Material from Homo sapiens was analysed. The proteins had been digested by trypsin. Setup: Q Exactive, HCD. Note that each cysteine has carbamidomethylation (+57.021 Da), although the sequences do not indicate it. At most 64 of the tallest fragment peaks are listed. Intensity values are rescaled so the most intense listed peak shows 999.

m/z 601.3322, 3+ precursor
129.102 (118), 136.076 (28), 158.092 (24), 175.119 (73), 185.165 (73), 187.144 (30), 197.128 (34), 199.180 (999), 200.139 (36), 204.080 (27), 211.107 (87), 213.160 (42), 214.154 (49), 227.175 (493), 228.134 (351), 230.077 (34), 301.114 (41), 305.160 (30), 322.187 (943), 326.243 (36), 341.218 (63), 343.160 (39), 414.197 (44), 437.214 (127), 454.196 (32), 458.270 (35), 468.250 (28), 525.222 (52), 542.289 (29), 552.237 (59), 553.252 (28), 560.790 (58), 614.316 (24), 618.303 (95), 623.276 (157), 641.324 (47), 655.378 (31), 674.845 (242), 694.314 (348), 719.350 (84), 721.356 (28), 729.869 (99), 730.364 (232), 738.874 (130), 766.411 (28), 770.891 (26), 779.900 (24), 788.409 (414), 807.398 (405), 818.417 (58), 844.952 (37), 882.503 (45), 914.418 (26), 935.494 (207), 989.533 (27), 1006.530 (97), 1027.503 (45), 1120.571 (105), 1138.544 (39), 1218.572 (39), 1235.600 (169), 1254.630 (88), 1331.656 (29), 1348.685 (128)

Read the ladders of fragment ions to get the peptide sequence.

Precursor record: m/z 601.3322 | charge 3+ | neutral mass 1800.975 Da.

y-ion series, C-terminus onward, starting at 19.018 (water plus a proton):
y1 175.119: +156.101 = R
y2 322.187: +147.068 = F
y3 437.214: +115.027 = D
y4 552.237: +115.023 = D
y5 623.276: +71.039 = A
y6 694.314: +71.038 = A
y7 807.398: +113.084 = L/I
y8 935.494: +128.096 = K
y9 1006.530: +71.036 = A
y10 1120.571: +114.041 = N
y11 1235.600: +115.029 = D
y12 1348.685: +113.085 = L/I
MH+ exceeds the last y ion by 453.30, corresponding to a gap (residues unknown)

Here is the b series, read from the N-terminus and starting from a proton (1.007):
b2 227.175: +226.168 = a mass that would fit L/I + L/I
b3 326.243: +99.068 = V

b 326.243 plus y 1348.685 differs from the neutral mass plus two protons by 128.06 = Q

Putting the steps together: [226.168]VQLDNAKLAADDFR. This is not a full sequence. Read L as L or I.

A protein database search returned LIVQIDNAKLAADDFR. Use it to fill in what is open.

226.168 = LI (calculated 226.168)
Whole peptide: calculated 1800.973 Da, measured 1800.975.

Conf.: 0.99
Fragment ions: 158.092: y1-NH3, 175.119: y1, 185.165: int IV-CO, 199.180: a2, 200.139: int AK, 213.160: int IV, 227.175: b2, 228.134: int VQ, 230.077: int DN, 301.114: int DNA, 305.160: y2-NH3, 322.187: y2, 326.243: b3, 341.218: int IVQ, 343.160: int IDN, 414.197: int IDNA, 437.214: y3, 468.250: y8++, 552.237: y4, 560.790: y10++, 618.303: y11++, 623.276: y5, 674.845: y12++, 694.314: y6, 729.869: y13-H2O++, 730.364: y13-NH3++, 738.874: y13++, 779.900: y14-NH3++, 788.409: y14++, 807.398: y7, 844.952: y15++, 935.494: y8, 1006.530: y9, 1120.571: y10, 1218.572: y11-NH3, 1235.600: y11, 1331.656: y12-NH3, 1348.685: y12